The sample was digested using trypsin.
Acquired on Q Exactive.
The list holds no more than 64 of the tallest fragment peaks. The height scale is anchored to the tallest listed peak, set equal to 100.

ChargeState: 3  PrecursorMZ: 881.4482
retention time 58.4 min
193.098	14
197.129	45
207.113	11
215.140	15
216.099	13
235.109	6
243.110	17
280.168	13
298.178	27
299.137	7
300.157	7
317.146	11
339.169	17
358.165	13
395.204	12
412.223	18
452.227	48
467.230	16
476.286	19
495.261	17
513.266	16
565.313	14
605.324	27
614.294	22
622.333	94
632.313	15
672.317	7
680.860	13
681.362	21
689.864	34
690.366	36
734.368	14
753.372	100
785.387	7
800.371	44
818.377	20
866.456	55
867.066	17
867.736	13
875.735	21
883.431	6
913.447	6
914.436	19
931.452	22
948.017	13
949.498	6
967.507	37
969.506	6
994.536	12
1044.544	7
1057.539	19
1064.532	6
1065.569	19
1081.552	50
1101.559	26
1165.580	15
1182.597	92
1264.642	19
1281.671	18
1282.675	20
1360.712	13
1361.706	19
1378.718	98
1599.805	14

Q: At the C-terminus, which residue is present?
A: R, that is, arginine.

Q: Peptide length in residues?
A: Number of residues: 24.

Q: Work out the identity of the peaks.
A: 395.204 [y3 +GYR] | 452.227 [y4 +G] | 565.313 [y5 +L] | 622.333 [y6 +G] | 753.372 [y7 +M] | 866.456 [y8 +L] | 967.507 [y9 +T] | 1081.552 [y10 +N] | 1182.597 [y11 +T] | 1281.671 [y12 +V] | 1378.718 [y13 +P] | 689.864 [y13^2] | 632.313 [b5] | 818.377 [b7 +AD] | 931.452 [b8 +L] | 1044.544 [b9 +L] | 1101.559 [b10 +G] | 1264.642 [b11 +Y] | 949.498 [y9-H2O] | 1064.532 [y10-NH3] | 1165.580 [y11-NH3] | 1360.712 [y13-H2O] | 1361.706 [y13-NH3] | 680.860 [y13-H2O^2] | 339.169 [b3-H2O] | 467.230 [b4-H2O] | 614.294 [b5-H2O] | 800.371 [b7-H2O] | 913.447 [b8-H2O] | 914.436 [b8-NH3] | 215.140 [a2] | 197.129 [int. PV] | 216.099 [int. TN] | 243.110 [int. NQ] | 280.168 [int. PVT-H2O] | 298.178 [int. PVT] | 299.137 [int. TNT-H2O] | 300.157 [int. ADL] | 317.146 [int. TNT] | 412.223 [int. PVTN] | 513.266 [int. PVTNT] | 681.362 [y13-H2O^2 isotope] | 690.366 [y13^2 isotope] | 1282.675 [y12 isotope]

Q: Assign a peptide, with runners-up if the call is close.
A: ELNQFADLLGYPVTNTLMGLGGYR (99%)

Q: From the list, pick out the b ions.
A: b5, b7, b8, b9, b10 and b11.

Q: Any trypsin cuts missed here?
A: The peptide contains none.

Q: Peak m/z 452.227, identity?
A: The ion at m/z 452.227 is y4, corresponding to the last 4 residues (GGYR), charge 1+.

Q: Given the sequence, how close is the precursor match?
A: The mass error is +0.7 ppm, as the calculated m/z is 881.4476.